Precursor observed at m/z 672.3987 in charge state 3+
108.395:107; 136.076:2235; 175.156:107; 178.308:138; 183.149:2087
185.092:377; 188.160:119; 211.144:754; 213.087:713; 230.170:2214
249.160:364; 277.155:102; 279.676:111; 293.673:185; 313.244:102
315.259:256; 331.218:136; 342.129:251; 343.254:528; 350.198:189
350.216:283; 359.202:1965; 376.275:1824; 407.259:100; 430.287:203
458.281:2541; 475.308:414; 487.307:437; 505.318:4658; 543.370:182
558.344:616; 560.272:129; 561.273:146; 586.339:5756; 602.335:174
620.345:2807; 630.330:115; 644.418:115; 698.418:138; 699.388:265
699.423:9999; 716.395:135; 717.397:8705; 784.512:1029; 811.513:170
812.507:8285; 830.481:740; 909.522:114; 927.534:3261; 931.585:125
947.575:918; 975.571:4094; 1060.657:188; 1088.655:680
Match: [TMT6plex]-LDQLIYIPLPDEK[TMT6plex]
Match probability: 99%
Elemental formula: C89[13C]8H157N17[15N]2O26 | Backbone bonds with an ion: 12 of 12 | Organism: Mus musculus | Residues the ladder does not order: none
Fragment annotation: {"699.423": "b4+", "717.397": "y4+", "812.507": "b5+", "586.339": "b3+", "505.318": "y2+", "975.571": "b6+", "927.534": "y6+", "620.345": "y3+", "458.281": "b2+", "136.076": "imm. Y", "230.170": "tag ion", "183.149": "int(IP-CO)", "359.202": "y4++", "376.275": "y1+", "784.512": "a5+", "947.575": "a6+", "211.144": "int(IP)", "830.481": "y5+", "213.087": "int(PD)", "1088.655": "b7+", "558.344": "a3+", "343.254": "b1+", "487.307": "y2-H2O+", "185.092": "int(PD-CO)", "249.160": "int(IY-CO)", "699.388": "y4-H2O+", "315.259": "a1+", "342.129": "int(PDE)", "430.287": "a2+", "350.198": "y4-H2O++", "1060.657": "a7+", "602.335": "y3-H2O+", "909.522": "y6-H2O+", "277.155": "int(IY)"}

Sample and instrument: The sample under study is from Mus musculus. Conditions of this sample: material: jejunal tissue. Digestion of the proteins employed trypsin. Setup: Orbitrap Fusion Lumos, HCD.